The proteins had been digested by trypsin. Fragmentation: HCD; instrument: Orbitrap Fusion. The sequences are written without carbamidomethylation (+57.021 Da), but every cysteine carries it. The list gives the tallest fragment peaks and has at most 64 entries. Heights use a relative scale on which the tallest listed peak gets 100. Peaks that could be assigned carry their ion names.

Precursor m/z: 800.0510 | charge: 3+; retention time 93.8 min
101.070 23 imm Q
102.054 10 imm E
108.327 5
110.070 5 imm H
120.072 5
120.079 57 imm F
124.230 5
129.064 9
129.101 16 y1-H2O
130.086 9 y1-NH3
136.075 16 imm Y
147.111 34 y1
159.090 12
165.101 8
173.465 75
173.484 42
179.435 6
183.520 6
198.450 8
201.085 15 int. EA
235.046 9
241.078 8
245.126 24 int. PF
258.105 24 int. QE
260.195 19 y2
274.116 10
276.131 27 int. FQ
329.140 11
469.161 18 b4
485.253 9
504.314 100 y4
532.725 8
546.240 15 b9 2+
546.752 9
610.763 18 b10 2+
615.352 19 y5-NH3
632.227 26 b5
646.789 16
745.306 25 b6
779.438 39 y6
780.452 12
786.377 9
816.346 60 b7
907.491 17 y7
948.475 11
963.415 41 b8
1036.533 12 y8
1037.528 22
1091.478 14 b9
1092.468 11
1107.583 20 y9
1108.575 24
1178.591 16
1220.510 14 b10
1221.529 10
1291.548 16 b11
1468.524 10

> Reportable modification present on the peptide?
No modification to report.

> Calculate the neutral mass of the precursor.
Using (m/z − 1.00728) × 3, the mass is 2397.131 Da.

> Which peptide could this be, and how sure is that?
DSEHYLAFQEAAEQFQPFIK
Est. probability: 99%